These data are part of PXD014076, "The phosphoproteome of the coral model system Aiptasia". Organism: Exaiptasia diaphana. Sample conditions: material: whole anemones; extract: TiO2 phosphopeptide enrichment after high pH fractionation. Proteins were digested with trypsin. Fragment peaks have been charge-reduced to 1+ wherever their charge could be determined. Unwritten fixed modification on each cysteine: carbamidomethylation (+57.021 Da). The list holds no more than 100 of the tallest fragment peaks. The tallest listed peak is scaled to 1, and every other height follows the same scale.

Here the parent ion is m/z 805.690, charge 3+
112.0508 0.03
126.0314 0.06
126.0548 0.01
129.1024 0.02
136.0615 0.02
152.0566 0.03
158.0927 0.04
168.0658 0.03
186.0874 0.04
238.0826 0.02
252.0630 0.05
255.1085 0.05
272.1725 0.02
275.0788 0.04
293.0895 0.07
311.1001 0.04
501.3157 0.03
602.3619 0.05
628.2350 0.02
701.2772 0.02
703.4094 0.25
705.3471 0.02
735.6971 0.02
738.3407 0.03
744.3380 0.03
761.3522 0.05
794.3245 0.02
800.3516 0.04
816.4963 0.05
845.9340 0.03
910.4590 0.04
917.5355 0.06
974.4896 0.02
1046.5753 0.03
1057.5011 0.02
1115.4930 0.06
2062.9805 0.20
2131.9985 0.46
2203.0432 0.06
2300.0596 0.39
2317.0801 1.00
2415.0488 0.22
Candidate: NAS(ph)DEEEQKEEETITTTKPR 0.99
Theoretical neutral mass: 2414.0486 Da
Matched intensity: 43%
Backbone bonds with an ion: 10 of 19
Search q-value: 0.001
Protein match: FAM21/CAPZIP domain-containing protein (A0A913X5D4)
Residues: 500-519
Species: Exaiptasia diaphana
Neutral mass: 2414.048 Da
Interpreted peaks: 158.09 = a2, 186.09 = b2, 255.11 = b3-H3PO4, 272.17 = y2, 501.32 = y4, 602.36 = y5, 703.41 = y6, 816.50 = y7, 917.54 = y8, 974.49 = y16²⁺, 1046.58 = y9, 1115.49 = y18²⁺, 2062.98 = y17, 2132.00 = y18-H3PO4, 2203.04 = y19-H3PO4, 2415.05 = precursor